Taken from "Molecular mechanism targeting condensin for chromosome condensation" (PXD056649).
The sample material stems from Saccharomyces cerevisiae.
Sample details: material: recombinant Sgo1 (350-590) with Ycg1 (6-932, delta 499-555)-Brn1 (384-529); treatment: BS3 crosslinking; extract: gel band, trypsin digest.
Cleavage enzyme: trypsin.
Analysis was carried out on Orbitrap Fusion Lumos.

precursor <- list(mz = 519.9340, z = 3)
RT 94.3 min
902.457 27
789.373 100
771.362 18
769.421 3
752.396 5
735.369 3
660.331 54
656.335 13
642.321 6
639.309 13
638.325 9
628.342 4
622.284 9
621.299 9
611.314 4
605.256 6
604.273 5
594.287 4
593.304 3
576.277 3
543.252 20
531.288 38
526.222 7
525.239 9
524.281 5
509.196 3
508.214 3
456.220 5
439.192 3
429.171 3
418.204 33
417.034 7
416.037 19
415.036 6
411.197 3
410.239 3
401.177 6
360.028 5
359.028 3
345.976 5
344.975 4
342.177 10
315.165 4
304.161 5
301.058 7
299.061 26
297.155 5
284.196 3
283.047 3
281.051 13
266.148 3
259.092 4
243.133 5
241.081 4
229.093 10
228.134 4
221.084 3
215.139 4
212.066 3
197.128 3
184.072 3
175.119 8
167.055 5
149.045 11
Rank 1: NNLNSLIEEINER
Match confidence: 0.99
Not ruled out: none
Modified residues: none
Theoretical neutral mass: 1556.7794 Da
Mass error: +0.5 ppm
Share of listed intensity explained: 70%
Bond coverage: 11 of 12
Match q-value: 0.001
Taxon: Saccharomyces cerevisiae
Precursor neutral mass: 1556.780 Da
What each peak is: 175.119 [y1]; 212.066 [b2-NH3]; 215.139 [internal IE-CO]; 228.134 [internal NL]; 229.093 [b2]; 241.081 [internal EE-H2O]; 243.133 [internal IE]; 259.092 [internal EE]; 266.148 [y4++]; 297.155 [internal LNS-H2O]; 304.161 [y2]; 315.165 [internal LNS]; 342.177 [b3]; 401.177 [y3-NH3]; 418.204 [y3]; 439.192 [b4-NH3]; 456.220 [b4]; 525.239 [b5-H2O]; 526.222 [b5-NH3]; 531.288 [y4]; 543.252 [b5]; 628.342 [a6]; 638.325 [b6-H2O]; 639.309 [b6-NH3]; 642.321 [y5-H2O]; 656.335 [b6]; 660.331 [y5]; 752.396 [b7-NH3]; 769.421 [b7]; 771.362 [y6-H2O]; 789.373 [y6]; 902.457 [y7]